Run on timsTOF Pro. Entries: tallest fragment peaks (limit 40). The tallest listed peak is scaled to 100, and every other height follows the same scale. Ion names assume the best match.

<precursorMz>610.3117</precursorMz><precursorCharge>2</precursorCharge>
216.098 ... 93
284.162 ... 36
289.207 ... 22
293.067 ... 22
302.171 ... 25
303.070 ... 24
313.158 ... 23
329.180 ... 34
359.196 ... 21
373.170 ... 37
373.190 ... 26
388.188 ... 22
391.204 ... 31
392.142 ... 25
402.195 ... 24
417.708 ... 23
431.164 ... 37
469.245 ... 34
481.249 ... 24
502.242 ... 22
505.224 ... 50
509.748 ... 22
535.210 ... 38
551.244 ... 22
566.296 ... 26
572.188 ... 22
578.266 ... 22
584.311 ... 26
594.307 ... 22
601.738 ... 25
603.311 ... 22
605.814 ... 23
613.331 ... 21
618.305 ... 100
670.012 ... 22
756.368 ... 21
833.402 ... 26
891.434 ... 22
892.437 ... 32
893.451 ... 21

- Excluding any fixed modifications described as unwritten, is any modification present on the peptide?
  Nope.

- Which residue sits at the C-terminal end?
  It is asparagine (N).

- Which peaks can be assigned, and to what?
  505.224 → y4
618.305 → y5 +I
359.196 → y6(2+) +V
891.434 → y8 +SS
216.098 → b2 +SQ
329.180 → b3 +I
373.170 → y3-NH3
584.311 → b6-H2O

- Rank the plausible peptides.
  #1 SQISSVIDEKN (confidence 0.99)

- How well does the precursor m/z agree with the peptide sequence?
  Since the calculated m/z is 610.3119, the error works out to -0.3 ppm.

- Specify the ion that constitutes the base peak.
  You are looking at y5 at m/z 618.305, which corresponds to the last 5 residues (IDEKN), charge 1+.